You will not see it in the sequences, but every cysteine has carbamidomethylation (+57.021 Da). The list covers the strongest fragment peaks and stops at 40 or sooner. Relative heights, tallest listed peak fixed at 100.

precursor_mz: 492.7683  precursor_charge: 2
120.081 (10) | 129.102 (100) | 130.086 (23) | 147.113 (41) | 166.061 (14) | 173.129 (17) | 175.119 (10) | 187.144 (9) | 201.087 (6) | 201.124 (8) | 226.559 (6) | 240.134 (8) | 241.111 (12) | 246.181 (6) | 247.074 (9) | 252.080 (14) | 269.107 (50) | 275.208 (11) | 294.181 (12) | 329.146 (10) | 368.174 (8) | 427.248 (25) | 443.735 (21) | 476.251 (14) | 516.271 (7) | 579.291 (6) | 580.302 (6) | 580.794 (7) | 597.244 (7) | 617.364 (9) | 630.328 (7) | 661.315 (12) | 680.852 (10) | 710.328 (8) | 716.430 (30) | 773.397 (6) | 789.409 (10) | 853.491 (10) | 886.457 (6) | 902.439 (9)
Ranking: {"MHVDNLKK": "almost certain, 99%"}
Modified residues: none; Mass error: -0.2 ppm; Matched intensity: 58%; Bond coverage: 6 of 7; Protein: Fe2+/Zn2+ uptake regulation protein (Ferpe_0938, H9UC05); Observed mass: 983.522 Da
Ions assigned: 129.102 y1-H2O | 130.086 y1-NH3 | 147.113 y1 | 241.111 a2 | 269.107 b2 | 275.208 y2 | 329.146 int VDN | 368.174 b3 | 427.248 y7 2+ | 597.244 b5 | 617.364 y5 | 710.328 b6 | 716.430 y6 | 853.491 y7

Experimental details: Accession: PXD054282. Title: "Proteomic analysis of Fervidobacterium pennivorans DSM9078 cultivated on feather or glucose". The material is from Fervidobacterium pennivorans DSM 9078. Recorded for this sample: strain: DSM 9078; genome: CP003260. Digested with trypsin. The experiment used Orbitrap Exploris 480 as its mass spectrometer.